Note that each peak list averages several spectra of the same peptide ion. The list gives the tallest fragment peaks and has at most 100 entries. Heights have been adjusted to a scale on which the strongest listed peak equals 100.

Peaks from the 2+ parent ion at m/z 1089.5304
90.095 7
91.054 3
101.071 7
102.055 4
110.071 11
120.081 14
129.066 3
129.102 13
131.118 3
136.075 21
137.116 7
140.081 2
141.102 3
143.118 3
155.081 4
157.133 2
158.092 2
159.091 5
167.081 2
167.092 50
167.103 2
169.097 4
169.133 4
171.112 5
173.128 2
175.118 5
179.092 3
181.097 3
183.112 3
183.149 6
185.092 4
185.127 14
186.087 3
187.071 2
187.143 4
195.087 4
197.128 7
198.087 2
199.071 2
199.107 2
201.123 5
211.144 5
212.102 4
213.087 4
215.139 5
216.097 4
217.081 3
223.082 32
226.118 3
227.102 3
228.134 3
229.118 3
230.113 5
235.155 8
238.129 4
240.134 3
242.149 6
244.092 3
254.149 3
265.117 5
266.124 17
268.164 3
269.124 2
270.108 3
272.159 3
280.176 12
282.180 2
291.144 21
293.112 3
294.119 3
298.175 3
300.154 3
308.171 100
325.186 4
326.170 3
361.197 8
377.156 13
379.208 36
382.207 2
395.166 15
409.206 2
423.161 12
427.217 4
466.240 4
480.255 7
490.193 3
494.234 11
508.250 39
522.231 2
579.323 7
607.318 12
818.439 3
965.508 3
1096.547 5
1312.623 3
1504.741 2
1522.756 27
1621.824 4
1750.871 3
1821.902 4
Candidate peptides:
1. [Carboxymethyl]-IHAEVPLSEMFGYATQLR[Carboxymethyl] 60%
2. NILDTVDFSQSQLGHSNFR 15%
More than one peptide fits the precursor and some of the fragments.
Ion assignments (top candidate):
818.439: b7
1312.623: b11
216.097: y1-NH3
291.144: b2-H2O
101.071: imm Q
102.055: imm E
110.071: imm H
120.081: imm F
136.075: imm Y

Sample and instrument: Taxon: Escherichia coli. Note that fragmentation was by HCD.